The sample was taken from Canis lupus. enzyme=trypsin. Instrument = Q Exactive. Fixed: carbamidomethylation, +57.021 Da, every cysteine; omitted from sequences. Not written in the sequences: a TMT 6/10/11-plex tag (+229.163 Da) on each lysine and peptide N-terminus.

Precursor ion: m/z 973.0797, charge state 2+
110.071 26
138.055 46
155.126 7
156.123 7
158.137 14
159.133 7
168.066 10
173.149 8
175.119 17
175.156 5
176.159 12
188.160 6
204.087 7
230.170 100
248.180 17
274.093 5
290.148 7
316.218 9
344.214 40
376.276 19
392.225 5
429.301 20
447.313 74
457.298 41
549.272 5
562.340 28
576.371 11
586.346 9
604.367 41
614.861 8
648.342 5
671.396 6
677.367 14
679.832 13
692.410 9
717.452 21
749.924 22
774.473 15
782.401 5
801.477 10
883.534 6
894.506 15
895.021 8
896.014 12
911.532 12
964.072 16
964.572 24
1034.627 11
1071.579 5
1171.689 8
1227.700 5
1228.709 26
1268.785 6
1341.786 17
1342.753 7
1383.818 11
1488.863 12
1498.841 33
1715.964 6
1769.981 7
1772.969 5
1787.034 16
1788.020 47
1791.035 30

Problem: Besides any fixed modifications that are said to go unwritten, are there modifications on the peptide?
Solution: No, there is none to report.

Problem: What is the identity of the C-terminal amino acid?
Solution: Lysine, K.

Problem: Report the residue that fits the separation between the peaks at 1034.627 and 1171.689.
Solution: The gap amounts to 137.062; the matching residue is histidine (H) at residue mass 137.059.

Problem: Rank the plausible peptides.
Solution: {"NLFLGHKDDAK": "99%"}

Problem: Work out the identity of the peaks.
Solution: 110.071 (imm. H); 230.170 (tag ion); 316.218 (a1+); 344.214 (b1+); 376.276 (y1+); 429.301 (a2+); 447.313 (y2+); 457.298 (b2+); 562.340 (y3+); 576.371 (a3+); 586.346 (y6++); 604.367 (b3+); 614.861 (y7++); 671.396 (y8++); 677.367 (y4+); 692.410 (b8++); 717.452 (b4+); 749.924 (b9++); 774.473 (b5+); 801.477 (y10++); 883.534 (a6+); 894.506 (b6-NH3+); 911.532 (b6+); 964.072 (precursor-H2O++); 964.572 (precursor-NH3++); 1034.627 (y5+); 1171.689 (y6+); 1228.709 (y7+); 1268.785 (b7+); 1341.786 (y8+); 1383.818 (b8+); 1488.863 (y9+); 1498.841 (b9+)

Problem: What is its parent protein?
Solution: Haptoglobin (HP, P19006), residues 126 to 136 (not unique: other genes encoding it, 2).